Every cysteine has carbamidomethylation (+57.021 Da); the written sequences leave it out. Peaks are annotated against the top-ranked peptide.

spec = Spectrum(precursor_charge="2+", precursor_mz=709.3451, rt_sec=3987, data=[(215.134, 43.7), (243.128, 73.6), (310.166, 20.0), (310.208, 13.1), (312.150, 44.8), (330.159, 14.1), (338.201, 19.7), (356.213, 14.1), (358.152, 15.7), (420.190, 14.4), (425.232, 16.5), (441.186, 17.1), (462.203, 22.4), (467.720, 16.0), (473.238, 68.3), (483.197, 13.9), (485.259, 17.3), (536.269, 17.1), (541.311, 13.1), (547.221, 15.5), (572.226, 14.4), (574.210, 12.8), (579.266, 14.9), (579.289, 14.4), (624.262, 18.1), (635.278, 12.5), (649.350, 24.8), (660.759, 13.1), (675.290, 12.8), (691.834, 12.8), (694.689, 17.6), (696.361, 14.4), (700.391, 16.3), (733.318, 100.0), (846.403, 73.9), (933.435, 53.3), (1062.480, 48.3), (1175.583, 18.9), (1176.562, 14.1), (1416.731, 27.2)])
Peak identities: 356.213 b3 | 473.238 y3 | 485.259 b4 | 733.318 y5 | 846.403 y6 | 933.435 y7 | 1062.480 y8
Peptide call: ELLESLEMYYK, probability 99%
Mods: none
Elemental formula: C65H100N12O21S
Theoretical neutral mass: 1416.6847 Da
Error: -6.4 ppm
Matched intensity: 37%
Neutral mass: 1416.676 Da
Order not shown by the fragments: E1-L3, E7-M8, Y9-K11

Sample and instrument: Enzymatic digestion was performed using trypsin.